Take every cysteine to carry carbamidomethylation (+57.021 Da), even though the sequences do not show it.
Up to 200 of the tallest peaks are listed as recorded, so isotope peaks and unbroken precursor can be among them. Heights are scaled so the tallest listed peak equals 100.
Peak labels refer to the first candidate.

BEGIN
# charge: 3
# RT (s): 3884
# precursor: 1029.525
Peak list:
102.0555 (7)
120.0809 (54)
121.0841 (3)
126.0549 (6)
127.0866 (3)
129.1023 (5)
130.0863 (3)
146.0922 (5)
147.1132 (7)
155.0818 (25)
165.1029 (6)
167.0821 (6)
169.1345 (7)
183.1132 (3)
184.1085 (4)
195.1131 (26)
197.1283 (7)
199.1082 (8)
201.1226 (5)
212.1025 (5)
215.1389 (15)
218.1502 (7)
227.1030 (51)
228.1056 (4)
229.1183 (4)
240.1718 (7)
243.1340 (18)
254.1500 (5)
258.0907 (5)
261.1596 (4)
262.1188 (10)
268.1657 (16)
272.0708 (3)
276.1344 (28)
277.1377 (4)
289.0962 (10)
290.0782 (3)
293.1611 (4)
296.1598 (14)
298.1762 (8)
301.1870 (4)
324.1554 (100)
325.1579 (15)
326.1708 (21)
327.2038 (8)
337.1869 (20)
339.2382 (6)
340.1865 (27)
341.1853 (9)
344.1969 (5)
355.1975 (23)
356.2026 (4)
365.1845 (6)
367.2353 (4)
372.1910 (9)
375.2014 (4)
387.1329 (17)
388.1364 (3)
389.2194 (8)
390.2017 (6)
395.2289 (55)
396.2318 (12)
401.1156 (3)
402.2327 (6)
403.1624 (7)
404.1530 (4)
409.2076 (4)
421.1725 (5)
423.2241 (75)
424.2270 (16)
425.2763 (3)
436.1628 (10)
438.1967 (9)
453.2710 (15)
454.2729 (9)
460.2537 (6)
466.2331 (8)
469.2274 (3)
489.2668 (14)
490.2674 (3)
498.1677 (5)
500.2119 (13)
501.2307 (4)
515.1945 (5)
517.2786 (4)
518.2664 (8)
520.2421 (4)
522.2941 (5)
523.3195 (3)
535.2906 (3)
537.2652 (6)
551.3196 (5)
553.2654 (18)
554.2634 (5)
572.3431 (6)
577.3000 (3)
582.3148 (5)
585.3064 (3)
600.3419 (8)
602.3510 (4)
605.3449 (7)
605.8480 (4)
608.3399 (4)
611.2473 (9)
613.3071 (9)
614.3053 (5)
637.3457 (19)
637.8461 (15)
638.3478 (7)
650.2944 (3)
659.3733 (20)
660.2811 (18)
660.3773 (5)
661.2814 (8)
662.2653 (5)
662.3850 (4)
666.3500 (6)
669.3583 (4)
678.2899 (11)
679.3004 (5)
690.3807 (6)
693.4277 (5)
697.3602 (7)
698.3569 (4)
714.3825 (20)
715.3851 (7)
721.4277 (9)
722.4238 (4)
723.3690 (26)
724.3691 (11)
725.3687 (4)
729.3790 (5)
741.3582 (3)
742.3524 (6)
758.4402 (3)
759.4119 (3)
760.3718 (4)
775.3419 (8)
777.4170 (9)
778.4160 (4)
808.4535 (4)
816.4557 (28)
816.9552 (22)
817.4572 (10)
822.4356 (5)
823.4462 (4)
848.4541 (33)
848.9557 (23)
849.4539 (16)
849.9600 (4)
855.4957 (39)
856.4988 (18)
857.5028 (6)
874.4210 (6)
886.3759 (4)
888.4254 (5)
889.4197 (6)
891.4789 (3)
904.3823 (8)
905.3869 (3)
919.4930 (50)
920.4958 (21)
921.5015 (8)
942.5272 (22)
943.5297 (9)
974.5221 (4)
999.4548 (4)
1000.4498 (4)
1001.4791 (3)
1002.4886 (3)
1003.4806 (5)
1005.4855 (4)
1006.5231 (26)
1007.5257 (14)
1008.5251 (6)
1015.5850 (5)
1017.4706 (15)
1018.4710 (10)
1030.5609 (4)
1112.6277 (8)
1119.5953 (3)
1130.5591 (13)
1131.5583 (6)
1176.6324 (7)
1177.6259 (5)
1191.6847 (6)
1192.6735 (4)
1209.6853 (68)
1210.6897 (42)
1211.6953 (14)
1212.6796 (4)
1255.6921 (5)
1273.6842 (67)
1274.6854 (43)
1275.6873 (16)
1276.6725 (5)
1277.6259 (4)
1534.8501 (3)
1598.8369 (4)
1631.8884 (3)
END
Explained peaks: 147.1132: y1 +K, 218.1502: y2 +A, 365.1845: y3 +M(+15.99), 466.2331: y4 +T, 553.2654: y5 +S, 666.3500: y6 +L, 723.3690: y7 +G, 822.4356: y8 +V, 919.4930: y9 +P, 460.2537: y9++, 1006.5231: y10 +S, 1119.5953: y11 +L, 1176.6324: y12 +G, 1273.6842: y13 +P, 637.3457: y13++, 1598.8369: y16 +PEV, 848.4541: y17++ +P, 243.1340: b2 +EL, 390.2017: b3 +F, 518.2664: b4 +Q, 678.2899: b5 +C, 775.3419: b6 +P, 904.3823: b7 +E, 1017.4706: b8 +L, 1130.5591: b9 +L, 1277.6259: b10 +F, 129.1023: y1-H2O, 130.0863: y1-NH3, 201.1226: y2-NH3, 301.1870: y3-CH4SO, 402.2327: y4-CH4SO, 489.2668: y5-CH4SO, 602.3510: y6-CH4SO, 659.3733: y7-CH4SO, 758.4402: y8-CH4SO, 855.4957: y9-CH4SO, 942.5272: y10-CH4SO, 1112.6277: y12-CH4SO, 1209.6853: y13-CH4SO, 605.3449: y13-CH4SO++, 1534.8501: y16-CH4SO, 816.4557: y17-CH4SO++, 372.1910: b3-H2O, 501.2307: b4-NH3, 660.2811: b5-H2O, 886.3759: b7-H2O, 999.4548: b8-H2O, 1000.4498: b8-NH3, 102.0555: a1, 215.1389: a2, 490.2674: a4, 650.2944: a5, 254.1500: internal VPG, 268.1657: internal PGL, 298.1762: internal LSP, 324.1554: internal PPE, 326.1708: internal PEV, 340.1865: internal PEL, 355.1975: internal PGLS, 367.2353: internal VPGL, 375.2014: internal LFN, 387.1329: internal CPE, 389.2194: internal LFQ, 423.2241: internal PPEV, 436.1628: internal FQC, 438.1967: internal NPPE, 453.2710: internal PELL, 515.1945: internal QCPE, 551.3196: internal PGLSPV, 577.3000: internal PPEVPG, 600.3419: internal PELLF, 714.3825: internal PELLFN, 120.0809: F immonium, 121.0841: F immonium iso1, 325.1579: internal PPE iso1, 356.2026: internal PGLS iso1, 388.1364: internal CPE iso1, 424.2270: internal PPEV iso1, 454.2729: internal PELL iso1, 554.2634: y5 iso1, 605.8480: y13-CH4SO++ iso1, 637.8461: y13++ iso1, 638.3478: y13++ iso2, 660.3773: y7-CH4SO iso1, 661.2814: b5-H2O iso1, 715.3851: internal PELLFN iso1, 724.3691: y7 iso1, 725.3687: y7 iso2, 816.9552: y17-CH4SO++ iso1, 817.4572: y17-CH4SO++ iso2, 823.4462: y8 iso1, 848.9557: y17++ iso1, 849.4539: y17++ iso2, 849.9600: y17++ iso3, 856.4988: y9-CH4SO iso1, 857.5028: y9-CH4SO iso2, 905.3869: b7 iso1, 920.4958: y9 iso1, 921.5015: y9 iso2, 943.5297: y10-CH4SO iso1, 1007.5257: y10 iso1, 1008.5251: y10 iso2, 1018.4710: b8 iso1, 1131.5583: b9 iso1, 1177.6259: y12 iso1, 1210.6897: y13-CH4SO iso1, 1211.6953: y13-CH4SO iso2, 1274.6854: y13 iso1, 1275.6873: y13 iso2
Sequence: ELFQCPELLFNPPEVPGLSPVGLSTM(+15.99)AK
Match probability: 99%
Lower-ranked matches: none close
Mods: oxidation on M26 | Backbone bonds with an ion: 24 of 27 | Organism: Homo sapiens | Neutral mass: 3085.553 Da

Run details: Biological source: Homo sapiens. Digest: trypsin. Peptide fragmentation: HCD.